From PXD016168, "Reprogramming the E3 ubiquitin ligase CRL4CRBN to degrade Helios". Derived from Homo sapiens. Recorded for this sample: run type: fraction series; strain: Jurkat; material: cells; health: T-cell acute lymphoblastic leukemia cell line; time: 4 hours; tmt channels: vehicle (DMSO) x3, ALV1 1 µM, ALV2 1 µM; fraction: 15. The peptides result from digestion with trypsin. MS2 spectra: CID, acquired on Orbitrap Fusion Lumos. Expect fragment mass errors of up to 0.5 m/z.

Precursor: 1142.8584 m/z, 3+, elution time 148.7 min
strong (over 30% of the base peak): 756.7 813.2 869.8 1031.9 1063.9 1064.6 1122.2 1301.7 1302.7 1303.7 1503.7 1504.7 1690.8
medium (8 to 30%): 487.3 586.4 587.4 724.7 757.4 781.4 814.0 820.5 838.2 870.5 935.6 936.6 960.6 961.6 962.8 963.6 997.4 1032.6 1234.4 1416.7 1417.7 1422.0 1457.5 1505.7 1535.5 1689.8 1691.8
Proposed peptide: [+229.1629]-QEVPHDGPM[+15.9949]C[+57.0215]DLLWSDPEDTTGWGVSPR
Confidence: 0.90
Next best: none
PTMs: a TMT 6/10/11-plex tag on the N-terminus, oxidation on M9 and carbamidomethylation on C10; Molecular formula: C145[13C]4H221N38[15N]O50S2; Calculated mass: 3425.5495 Da; Explained intensity: 57%; Backbone bonds with an ion: 12 of 27; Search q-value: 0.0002; Organism: Homo sapiens; Precursor neutral mass: 3425.553 Da
Ions assigned:
- b2, 487.3
- b3, 586.4
- b3 M+1, 587.4
- b11^2, 756.7
- b12^2, 813.2
- b5, 820.5
- b13^2, 869.8
- b6, 935.6
- b6 M+1, 936.6
- y9, 960.6
- y9 M+1, 961.6
- b14^2, 962.8
- b16^2, 1063.9
- b19^2, 1234.4
- y12, 1301.7
- y12 M+1, 1302.7
- y13, 1416.7
- y13 M+1, 1417.7
- y14, 1503.7
- y27^2, 1535.5
- y15, 1689.8